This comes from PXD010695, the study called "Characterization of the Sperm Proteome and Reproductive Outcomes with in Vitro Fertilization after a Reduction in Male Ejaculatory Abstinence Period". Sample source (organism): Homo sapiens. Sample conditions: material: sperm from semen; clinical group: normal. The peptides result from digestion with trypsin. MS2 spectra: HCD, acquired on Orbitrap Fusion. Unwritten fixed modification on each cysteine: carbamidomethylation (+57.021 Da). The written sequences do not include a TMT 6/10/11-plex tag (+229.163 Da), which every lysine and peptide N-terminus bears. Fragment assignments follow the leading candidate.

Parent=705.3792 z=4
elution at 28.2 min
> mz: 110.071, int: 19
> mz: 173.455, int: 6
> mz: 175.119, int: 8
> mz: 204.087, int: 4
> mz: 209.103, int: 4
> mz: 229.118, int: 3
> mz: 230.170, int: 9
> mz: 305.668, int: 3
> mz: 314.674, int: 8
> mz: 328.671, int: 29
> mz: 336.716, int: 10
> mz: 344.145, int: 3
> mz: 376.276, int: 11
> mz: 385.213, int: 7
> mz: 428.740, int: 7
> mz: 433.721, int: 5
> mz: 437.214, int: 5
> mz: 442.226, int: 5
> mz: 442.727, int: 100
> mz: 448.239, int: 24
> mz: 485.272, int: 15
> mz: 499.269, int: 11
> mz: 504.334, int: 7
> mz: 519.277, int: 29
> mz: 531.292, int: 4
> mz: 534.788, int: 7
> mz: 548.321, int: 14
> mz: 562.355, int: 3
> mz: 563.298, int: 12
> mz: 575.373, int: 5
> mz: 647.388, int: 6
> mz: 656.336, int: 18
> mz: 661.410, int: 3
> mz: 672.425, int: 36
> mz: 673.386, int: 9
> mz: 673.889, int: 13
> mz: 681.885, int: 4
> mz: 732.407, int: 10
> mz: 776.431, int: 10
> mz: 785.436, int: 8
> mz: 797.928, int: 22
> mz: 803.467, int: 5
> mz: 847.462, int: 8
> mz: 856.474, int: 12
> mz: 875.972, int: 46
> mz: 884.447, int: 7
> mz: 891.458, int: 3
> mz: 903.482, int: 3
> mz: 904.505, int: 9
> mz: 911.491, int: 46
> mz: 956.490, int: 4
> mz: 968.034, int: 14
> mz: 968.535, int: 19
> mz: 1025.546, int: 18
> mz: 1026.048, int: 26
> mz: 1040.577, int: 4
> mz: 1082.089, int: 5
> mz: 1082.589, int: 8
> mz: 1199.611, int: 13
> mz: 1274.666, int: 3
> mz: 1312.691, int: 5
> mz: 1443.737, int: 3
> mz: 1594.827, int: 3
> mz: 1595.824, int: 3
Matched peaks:
| m/z | ion |
|---|---|
| 175.119 | y1 +R |
| 548.321 | y4 +PYL |
| 647.388 | y5 +V |
| 776.431 | y6 +E |
| 891.458 | y7 +D |
| 681.885 | y9^2 +NK |
| 732.407 | y10^2 +T |
| 797.928 | y11^2 +M |
| 847.462 | y12^2 +V |
| 875.972 | y13^2 +G |
| 911.491 | y14^2 +A |
| 968.034 | y15^2 +I |
| 1025.546 | y16^2 +D |
| 1082.089 | y17^2 +L |
| 448.239 | b1 +W[Dioxidation] |
| 519.277 | b2 +A |
| 656.336 | b3 +H |
| 328.671 | b3^2 |
| 385.213 | b4^2 +L |
| 884.447 | b5 +D |
| 442.727 | b5^2 |
| 499.269 | b6^2 +I |
| 534.788 | b7^2 +A |
| 563.298 | b8^2 +G |
| 531.292 | y4-NH3 |
| 433.721 | b5-H2O^2 |
| 209.103 | AH internal |
| 229.118 | LD internal |
| 344.145 | DEV internal |
| 437.214 | AHLD internal |
| 110.071 | H immonium |
| 230.170 | tag ion |
| 968.535 | y15^2+i |
| 1026.048 | y16^2+i |
| 1082.589 | y17^2+i |
Peptide call: W[Dioxidation]AHLDIAGVMTNKDEVPYLR, 90%
Molecular formula: C121[13C]8H202N30[15N]2O36S
Monoisotopic mass: 2817.4889 Da
Matched intensity: 72%
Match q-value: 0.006
Protein match: Cytosol aminopeptidase (LAP3, P28838)
Position in protein: 477-496
Neutral mass: 2817.488 Da
Order taken from the database: N12-K13, P17-L19